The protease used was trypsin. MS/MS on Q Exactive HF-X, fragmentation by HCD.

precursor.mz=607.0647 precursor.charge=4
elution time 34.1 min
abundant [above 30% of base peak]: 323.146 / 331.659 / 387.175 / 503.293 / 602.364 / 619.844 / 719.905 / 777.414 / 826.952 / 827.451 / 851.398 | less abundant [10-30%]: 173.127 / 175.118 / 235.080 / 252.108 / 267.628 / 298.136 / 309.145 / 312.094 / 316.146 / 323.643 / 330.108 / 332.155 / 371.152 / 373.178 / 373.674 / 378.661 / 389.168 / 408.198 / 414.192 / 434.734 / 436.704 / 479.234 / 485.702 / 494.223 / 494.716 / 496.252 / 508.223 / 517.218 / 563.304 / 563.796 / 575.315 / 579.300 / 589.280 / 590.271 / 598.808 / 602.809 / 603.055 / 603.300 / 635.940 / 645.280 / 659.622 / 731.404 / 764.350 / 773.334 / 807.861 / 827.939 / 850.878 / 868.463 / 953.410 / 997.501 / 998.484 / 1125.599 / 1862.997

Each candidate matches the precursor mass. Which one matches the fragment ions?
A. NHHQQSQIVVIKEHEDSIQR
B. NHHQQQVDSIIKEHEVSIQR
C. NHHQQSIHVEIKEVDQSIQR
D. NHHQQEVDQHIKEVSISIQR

Candidate B.

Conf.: 0.99
Labelled peaks: 175.118 [y1], 503.293 [y4], 602.364 [y5], 731.404 [y6], 868.463 [y7], 434.734 [y7(2+)], 997.501 [y8], 1125.599 [y9], 563.304 [y9(2+)], 619.844 [y10(2+)], 719.905 [y12(2+)], 777.414 [y13(2+)], 826.952 [y14(2+)], 252.108 [b2], 389.168 [b3], 645.280 [b5], 323.146 [b5(2+)], 773.334 [b6], 387.175 [b6(2+)], 436.704 [b7(2+)], 494.223 [b8(2+)], 235.080 [b2-17], 371.152 [b3-18], 378.661 [b6-17(2+)], 485.702 [b8-17(2+)], 602.809 [precursor-17(4+)], 603.055 [precursor-17(4+) iso1], 603.300 [precursor-17(4+) iso2], 827.451 [y14(2+) iso1]